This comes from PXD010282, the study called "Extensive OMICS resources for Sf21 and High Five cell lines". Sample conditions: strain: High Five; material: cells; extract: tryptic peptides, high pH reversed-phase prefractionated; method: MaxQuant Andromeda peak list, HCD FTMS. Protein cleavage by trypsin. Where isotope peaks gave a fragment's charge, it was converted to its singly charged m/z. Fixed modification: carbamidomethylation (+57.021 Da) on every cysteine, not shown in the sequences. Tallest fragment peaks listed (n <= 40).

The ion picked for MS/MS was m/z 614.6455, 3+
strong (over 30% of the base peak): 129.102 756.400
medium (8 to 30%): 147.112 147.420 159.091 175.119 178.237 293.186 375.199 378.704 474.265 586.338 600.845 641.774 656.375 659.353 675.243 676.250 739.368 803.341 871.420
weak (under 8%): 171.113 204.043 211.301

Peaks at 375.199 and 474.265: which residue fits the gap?
The observed gap, 99.066, agrees with the residue mass of valine (V), 99.068.

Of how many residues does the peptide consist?
17 residues in total.

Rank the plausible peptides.
#1 LGIKPM(+15.99)WEDPANVNGGK - 0.99

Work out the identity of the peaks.
y1 147.112; y4 375.199; y5 474.265; y7 659.353; y8 756.400; y8 2+ 378.704; y9 871.420; b2 171.113; b6 656.375; y1-H2O 129.102; y8-NH3 739.368; internal-PM(+15.99)WED 675.243; immonium W 159.091

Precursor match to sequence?
Taking 614.6453 as the calculated m/z, the error equals +0.3 ppm.

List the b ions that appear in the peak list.
b2 and b6.